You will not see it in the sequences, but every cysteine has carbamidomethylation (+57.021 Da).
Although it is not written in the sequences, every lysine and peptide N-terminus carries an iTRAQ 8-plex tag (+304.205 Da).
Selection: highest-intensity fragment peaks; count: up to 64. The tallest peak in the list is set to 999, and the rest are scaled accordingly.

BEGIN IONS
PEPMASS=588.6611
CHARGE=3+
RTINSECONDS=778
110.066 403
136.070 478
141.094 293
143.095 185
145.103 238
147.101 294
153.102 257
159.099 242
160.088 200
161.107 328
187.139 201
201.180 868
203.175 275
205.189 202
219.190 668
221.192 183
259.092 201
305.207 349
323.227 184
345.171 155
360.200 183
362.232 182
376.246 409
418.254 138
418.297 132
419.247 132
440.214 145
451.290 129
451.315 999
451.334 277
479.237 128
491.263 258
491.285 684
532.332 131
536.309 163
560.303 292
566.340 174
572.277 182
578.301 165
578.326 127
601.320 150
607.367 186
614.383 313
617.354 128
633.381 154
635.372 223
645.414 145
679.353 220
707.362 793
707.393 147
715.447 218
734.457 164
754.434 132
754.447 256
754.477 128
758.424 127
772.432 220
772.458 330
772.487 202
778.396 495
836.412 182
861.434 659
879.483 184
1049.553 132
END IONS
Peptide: AN[Deamidated]SEATLGTYK (prob. 0.99)
Modifications: deamidation on N2
Backbone bonds with an ion: 9 of 10
Fragment annotation:
| m/z | ion |
|---|---|
| 451.315 | y1 |
| 614.383 | y2 |
| 715.447 | y3 |
| 772.458 | y4 |
| 376.246 | b1 |
| 491.285 | b2 |
| 578.301 | b3 |
| 707.362 | b4 |
| 778.396 | b5 |
| 1049.553 | b8 |
| 754.434 | y4-H2O |
| 560.303 | b3-H2O |
| 861.434 | b6-H2O |

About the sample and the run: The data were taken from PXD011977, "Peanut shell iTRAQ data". The origin of the sample is Arachis hypogaea. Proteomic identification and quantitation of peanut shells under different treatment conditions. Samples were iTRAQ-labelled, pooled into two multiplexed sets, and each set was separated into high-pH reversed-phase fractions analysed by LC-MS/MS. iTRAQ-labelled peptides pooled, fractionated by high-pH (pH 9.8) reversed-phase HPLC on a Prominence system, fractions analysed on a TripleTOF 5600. Sample details: run type: fraction series; material: shell; extract: high-pH reversed-phase peptide fraction; itraq channels: mixed treatment conditions. Digested with trypsin. Acquisition was done on TripleTOF 5600.